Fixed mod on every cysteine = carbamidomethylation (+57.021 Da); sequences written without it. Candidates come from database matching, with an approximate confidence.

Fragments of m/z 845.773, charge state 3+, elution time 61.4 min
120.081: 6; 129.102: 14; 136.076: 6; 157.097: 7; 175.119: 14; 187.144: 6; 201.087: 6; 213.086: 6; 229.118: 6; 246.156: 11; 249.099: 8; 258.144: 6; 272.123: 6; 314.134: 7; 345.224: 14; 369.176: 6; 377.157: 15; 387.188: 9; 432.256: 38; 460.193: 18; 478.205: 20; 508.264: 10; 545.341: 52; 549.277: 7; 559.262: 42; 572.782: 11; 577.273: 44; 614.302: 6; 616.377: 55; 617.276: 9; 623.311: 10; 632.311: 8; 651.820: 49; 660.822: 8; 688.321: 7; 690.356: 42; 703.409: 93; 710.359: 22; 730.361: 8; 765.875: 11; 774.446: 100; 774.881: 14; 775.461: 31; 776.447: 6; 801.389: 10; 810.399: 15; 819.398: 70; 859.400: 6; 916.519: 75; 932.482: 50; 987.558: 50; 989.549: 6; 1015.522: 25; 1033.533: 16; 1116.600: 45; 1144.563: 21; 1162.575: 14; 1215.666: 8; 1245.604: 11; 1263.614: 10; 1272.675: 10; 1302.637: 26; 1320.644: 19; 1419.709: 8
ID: (pyro)-QHQTVLELTETGVEAAAASAISVAR, probability 99%
Modifications: cyclisation to pyroglutamate on the N-terminus
Elemental formula: C108H179N31O39
Species: Homo sapiens
Observed mass: 2534.297 Da
Interpreted peaks: 175.119 -> y(1); 246.156 -> y(2); 345.224 -> y(3); 432.256 -> y(4); 545.341 -> y(5); 616.377 -> y(6); 703.409 -> y(7); 774.446 -> y(8); 916.519 -> y(10); 987.558 -> y(11); 1116.600 -> y(12); 1215.666 -> y(13); 249.099 -> b(2); 377.157 -> b(3); 478.205 -> b(4); 577.273 -> b(5); 690.356 -> b(6); 819.398 -> b(7); 932.482 -> b(8); 1033.533 -> b(9); 1162.575 -> b(10); 1263.614 -> b(11); 632.311 -> b(11) 2+; 1320.644 -> b(12); 660.822 -> b(12) 2+; 1419.709 -> b(13); 710.359 -> b(13) 2+; 774.881 -> b(14) 2+; 810.399 -> b(15) 2+; 460.193 -> b(4)-H2O; 559.262 -> b(5)-H2O; 801.389 -> b(7)-H2O; 1015.522 -> b(9)-H2O; 508.264 -> b(9)-H2O 2+; 1144.563 -> b(10)-H2O; 572.782 -> b(10)-H2O 2+; 1245.604 -> b(11)-H2O; 623.311 -> b(11)-H2O 2+; 1302.637 -> b(12)-H2O; 651.820 -> b(12)-H2O 2+; 765.875 -> b(14)-H2O 2+; 549.277 -> a(5); 129.102 -> internal GV-CO; 157.097 -> internal GV; 201.087 -> internal EA; 229.118 -> internal VE; 258.144 -> internal TGV; 272.123 -> internal EAA; 387.188 -> internal ETGV

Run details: organism=Homo sapiens. The fragmentation method was HCD.